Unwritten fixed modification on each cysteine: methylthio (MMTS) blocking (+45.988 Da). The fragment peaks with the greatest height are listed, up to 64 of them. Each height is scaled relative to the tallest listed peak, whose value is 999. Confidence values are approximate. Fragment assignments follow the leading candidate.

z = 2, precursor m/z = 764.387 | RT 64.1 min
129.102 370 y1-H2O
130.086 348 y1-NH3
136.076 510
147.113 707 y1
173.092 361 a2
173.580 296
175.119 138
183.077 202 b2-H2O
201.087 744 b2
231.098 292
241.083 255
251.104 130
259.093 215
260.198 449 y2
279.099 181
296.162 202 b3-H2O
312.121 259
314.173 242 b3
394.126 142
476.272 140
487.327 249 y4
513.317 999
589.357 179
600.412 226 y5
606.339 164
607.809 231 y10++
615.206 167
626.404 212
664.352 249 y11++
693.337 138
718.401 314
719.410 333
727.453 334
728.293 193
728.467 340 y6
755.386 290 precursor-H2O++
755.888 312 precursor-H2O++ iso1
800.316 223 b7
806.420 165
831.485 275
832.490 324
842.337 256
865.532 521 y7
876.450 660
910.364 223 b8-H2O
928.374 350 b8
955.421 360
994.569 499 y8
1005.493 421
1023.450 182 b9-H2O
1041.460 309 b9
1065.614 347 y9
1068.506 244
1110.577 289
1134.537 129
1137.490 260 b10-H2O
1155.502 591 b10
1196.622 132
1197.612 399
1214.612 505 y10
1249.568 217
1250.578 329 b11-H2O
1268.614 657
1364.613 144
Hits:
  EALCAEHQINLIK - confident, 99%
Mods: only the fixed ones
Chemical formula: C65H110N18O20S2
Bonds covered: 11 of 12
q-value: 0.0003
Precursor neutral mass: 1526.759 Da
Order not fixed by the main ion series: E1-A2

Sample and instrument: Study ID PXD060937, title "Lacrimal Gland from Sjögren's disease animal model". The sample was prepared from Mus musculus. Proteins were digested with trypsin. MS2 spectra: HCD, acquired on Orbitrap Fusion ETD.